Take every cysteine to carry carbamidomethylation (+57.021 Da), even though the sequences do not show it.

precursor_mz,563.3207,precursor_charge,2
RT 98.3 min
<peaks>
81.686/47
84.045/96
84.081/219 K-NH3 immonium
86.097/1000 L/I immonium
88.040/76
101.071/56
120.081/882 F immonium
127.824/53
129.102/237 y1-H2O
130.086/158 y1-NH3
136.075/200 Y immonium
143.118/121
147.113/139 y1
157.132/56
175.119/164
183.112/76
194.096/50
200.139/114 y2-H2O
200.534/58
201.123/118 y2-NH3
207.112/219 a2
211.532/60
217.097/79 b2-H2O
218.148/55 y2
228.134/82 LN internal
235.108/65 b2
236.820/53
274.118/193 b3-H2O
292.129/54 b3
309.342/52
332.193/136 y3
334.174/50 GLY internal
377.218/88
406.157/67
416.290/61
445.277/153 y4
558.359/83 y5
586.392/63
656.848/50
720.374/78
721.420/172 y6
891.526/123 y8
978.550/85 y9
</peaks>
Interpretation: FSGLYILNAK
Confidence: confident
Not ruled out: nothing close
Formula: C54H84N12O14 | Precursor mass error: +3.4 ppm | From protein: histidine kinase (BATR1942_04585, A0ABN3Z7L3) | Location: 97-106 | Protein's organism: Bacillus atrophaeus | Neutral mass: 1124.627 Da

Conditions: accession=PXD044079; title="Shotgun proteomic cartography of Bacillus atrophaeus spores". Species sampled: Bacillus atrophaeus ATCC 9372. Sample details: strain: ATCC 9372; material: spores; extract: SDS-PAGE single band, trypsin digest. The digest was prepared with trypsin. The mass spectrometer used for acquisition was Q Exactive HF.